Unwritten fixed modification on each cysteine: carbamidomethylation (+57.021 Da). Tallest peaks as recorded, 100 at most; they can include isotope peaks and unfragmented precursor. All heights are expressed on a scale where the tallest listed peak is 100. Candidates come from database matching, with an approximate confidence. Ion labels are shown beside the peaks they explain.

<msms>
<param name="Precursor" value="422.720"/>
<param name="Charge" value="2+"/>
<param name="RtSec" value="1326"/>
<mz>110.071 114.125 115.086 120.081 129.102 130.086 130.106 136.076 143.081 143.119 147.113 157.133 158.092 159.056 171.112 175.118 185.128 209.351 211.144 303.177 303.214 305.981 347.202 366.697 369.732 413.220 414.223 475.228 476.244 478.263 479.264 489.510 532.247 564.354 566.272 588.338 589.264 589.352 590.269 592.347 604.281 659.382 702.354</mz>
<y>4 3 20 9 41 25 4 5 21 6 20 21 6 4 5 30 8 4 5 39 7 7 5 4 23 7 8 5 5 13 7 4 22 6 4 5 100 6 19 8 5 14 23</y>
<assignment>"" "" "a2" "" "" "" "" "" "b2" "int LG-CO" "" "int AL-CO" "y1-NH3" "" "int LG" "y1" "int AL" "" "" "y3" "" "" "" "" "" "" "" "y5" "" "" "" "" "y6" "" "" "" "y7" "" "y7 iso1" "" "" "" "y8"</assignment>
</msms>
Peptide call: AALGGGDGAR, fairly high, 90%
Modified residues: none | Explained intensity: 56% | Cleavages seen: 6 of 9 | Measured neutral mass: 843.425 Da | Residues the ladder does not order: G6-D7, G8-A9

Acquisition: Source organism: Homo sapiens. Experimental condition: run type: fraction series; material: kidney cortex biopsy, pooled; fraction: gel slice 14. The peptides result from digestion with trypsin. Acquisition instrument: Q Exactive HF.